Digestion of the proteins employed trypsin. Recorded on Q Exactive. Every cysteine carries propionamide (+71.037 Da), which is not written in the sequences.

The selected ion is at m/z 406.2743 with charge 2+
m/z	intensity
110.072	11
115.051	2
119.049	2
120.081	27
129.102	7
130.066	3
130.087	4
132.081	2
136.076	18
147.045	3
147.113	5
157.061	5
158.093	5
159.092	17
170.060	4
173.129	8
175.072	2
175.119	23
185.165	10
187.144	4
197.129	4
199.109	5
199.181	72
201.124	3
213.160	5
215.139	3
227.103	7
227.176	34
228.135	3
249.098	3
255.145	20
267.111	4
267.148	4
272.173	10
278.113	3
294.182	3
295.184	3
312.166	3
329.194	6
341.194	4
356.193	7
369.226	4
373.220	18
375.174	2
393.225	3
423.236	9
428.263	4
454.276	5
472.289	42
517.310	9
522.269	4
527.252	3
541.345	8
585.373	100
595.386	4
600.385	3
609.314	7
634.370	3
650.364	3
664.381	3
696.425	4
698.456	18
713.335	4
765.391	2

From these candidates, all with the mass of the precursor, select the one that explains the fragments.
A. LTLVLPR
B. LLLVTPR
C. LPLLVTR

The peptide is LLLVTPR (B).

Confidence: 0.99
Annotation:
175.119,y1
272.173,y2
373.220,y3
472.289,y4
585.373,y5
698.456,y6
227.176,b2
158.093,y1-NH3
255.145,y2-NH3
356.193,y3-NH3
454.276,y4-H2O
228.135,y4-NH3 2+
199.181,a2
173.129,int(VT-CO)
185.165,int(LV-CO)
199.109,int(TP)
201.124,int(VT)
213.160,int(LV)